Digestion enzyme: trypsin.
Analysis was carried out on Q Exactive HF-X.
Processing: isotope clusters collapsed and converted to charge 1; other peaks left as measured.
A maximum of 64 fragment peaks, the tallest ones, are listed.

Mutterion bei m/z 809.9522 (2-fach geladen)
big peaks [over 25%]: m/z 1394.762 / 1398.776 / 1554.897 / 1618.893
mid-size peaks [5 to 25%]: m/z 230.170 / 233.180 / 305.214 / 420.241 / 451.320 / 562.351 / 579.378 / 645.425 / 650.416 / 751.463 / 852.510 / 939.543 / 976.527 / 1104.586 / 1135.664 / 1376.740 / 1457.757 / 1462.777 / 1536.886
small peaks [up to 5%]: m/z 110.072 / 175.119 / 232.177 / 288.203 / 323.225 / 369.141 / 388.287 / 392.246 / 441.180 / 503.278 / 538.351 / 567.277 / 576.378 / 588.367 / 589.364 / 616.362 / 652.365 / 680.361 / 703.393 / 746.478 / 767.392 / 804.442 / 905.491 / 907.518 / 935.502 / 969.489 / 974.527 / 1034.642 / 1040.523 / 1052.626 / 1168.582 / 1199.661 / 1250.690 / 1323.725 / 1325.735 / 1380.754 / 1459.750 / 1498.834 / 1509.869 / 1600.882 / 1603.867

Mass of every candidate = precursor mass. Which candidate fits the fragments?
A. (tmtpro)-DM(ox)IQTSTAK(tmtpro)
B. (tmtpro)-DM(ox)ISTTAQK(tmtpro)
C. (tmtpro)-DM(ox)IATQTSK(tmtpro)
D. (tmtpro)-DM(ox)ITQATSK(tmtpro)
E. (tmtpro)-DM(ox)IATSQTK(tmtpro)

Answer: B ((tmtpro)-DM(ox)ISTTAQK(tmtpro)). The matched b and y ions number 8 for A, 15 for B, 9 for C, 9 for D and 8 for E.

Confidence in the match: very high
Labelled peaks: 305.214 is whole tag, 392.246 is a1, 420.241 is b1, 451.320 is y1, 503.278 is b2-64, 562.351 is y2-17, 567.277 is b2, 579.378 is y2, 616.362 is b3-64, 650.416 is y3, 652.365 is a3, 680.361 is b3, 703.393 is b4-64, 751.463 is y4, 767.392 is b4, 804.442 is b5-64, 852.510 is y5, 905.491 is b6-64, 939.543 is y6, 969.489 is b6, 976.527 is b7-64, 1040.523 is b7, 1052.626 is y7, 1104.586 is b8-64, 1135.664 is y8-64, 1168.582 is b8, 1199.661 is y8, 1618.893 is precursor